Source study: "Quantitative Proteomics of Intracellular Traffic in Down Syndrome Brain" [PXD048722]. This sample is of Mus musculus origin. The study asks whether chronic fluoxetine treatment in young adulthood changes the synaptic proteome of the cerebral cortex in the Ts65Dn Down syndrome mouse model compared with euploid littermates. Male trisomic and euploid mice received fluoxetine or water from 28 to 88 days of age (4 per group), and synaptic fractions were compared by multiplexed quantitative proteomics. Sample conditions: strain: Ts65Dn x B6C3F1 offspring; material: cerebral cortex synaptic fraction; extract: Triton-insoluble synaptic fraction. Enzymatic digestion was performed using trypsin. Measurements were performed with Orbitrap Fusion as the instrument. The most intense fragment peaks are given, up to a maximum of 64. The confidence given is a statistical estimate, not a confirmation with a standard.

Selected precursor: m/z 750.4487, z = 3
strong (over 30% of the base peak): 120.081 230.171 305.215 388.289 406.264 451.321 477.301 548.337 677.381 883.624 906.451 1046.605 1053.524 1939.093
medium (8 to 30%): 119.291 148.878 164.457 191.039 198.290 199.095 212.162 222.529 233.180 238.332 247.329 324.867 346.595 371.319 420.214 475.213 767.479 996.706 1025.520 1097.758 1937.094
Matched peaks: 451.32: y1, 883.62: y2, 996.71: y3, 1097.76: y4, 406.26: b1, 477.30: b2, 548.34: b3, 677.38: b4, 906.45: b6, 1053.52: b7, 1025.52: a7, 120.08: imm(F), 305.22: tag ion
Peptide candidates:
* [+304.2071]-TAAENDFVTLK[+304.2071]K[+304.2071], 99%
PTMs: a TMTpro tag on the N-terminus, a TMTpro tag on K11 and a TMTpro tag on K12
Chemical formula: C83[13C]21H172N18[15N]6O29
Monoisotopic mass: 2248.3249 Da
Explained intensity: 55%
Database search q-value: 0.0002
Protein: Keratin, type II cytoskeletal 2 epidermal (KRT2, P35908)